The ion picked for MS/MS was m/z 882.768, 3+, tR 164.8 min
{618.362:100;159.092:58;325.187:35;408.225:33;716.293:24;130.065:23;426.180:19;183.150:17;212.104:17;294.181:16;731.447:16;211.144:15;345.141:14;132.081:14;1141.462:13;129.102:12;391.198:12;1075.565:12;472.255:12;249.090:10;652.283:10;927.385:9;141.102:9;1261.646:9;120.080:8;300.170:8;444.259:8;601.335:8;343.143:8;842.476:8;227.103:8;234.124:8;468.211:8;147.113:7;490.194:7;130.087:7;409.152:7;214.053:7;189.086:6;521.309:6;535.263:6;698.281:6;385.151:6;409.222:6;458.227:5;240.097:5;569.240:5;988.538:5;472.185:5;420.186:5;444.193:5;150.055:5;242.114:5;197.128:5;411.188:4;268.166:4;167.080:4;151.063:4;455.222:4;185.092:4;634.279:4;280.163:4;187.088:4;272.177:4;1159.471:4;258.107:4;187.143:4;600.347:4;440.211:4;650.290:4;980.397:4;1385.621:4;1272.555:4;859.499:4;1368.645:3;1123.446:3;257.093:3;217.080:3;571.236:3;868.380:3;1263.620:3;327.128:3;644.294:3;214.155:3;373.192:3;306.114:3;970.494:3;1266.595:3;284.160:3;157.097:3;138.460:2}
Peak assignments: 147.11 = y1; 294.18 = y2; 408.23 = y3; 521.31 = y4; 618.36 = y5; 731.45 = y6; 859.50 = y7; 988.54 = y8; 1075.57 = y9; 1261.65 = y10; 249.09 = b2; 306.11 = b3; 490.19 = b5; 716.29 = b7; 927.39 = b9; 1159.47 = b11; 1272.56 = b12; 1385.62 = b13; 129.10 = y1-H2O; 130.09 = y1-NH3; 391.20 = y3-NH3; 601.34 = y5-NH3; 842.48 = y7-NH3; 185.09 = b2-CH4SO; 242.11 = b3-CH4SO; 385.15 = b4-H2O; 472.19 = b5-H2O; 569.24 = b6-H2O; 698.28 = b7-H2O; 1141.46 = b11-H2O; 183.15 = LP-CO internal; 189.09 = SE-CO internal; 211.14 = LP internal; 212.10 = PN internal; 217.08 = SE internal; 227.10 = PE internal; 240.10 = EQ-H2O internal; 258.11 = EQ internal; 272.18 = LW-CO internal; 300.17 = LW internal; 325.19 = PIN internal; 327.13 = SEQ-H2O internal; 343.14 = PNM internal; 345.14 = SEQ internal; 411.19 = PSPE internal; 444.19 = PNMT internal; 472.26 = PINF internal; 120.08 = imm(F); 159.09 = imm(W)
Likeliest peptide: TM[Oxidation]GPSPEPNMTILWSEQLPINFK
Assignment confidence: very high
Modifications: oxidation on M2 | Chemical formula: C119H184N28O36S2 | Bond coverage: 17 of 22 | Protein's organism: Proteus mirabilis | Measured neutral mass: 2645.282 Da

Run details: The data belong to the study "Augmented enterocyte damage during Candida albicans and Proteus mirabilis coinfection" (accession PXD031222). Species listed for the study: Candida albicans and Proteus mirabilis HI4320. Experimental condition: strain: HI4320; medium: KBM cell culture medium; treatment: none (unconditioned medium); time: 5 h. For digestion, trypsin was used. The instrument in this experiment was Q Exactive HF.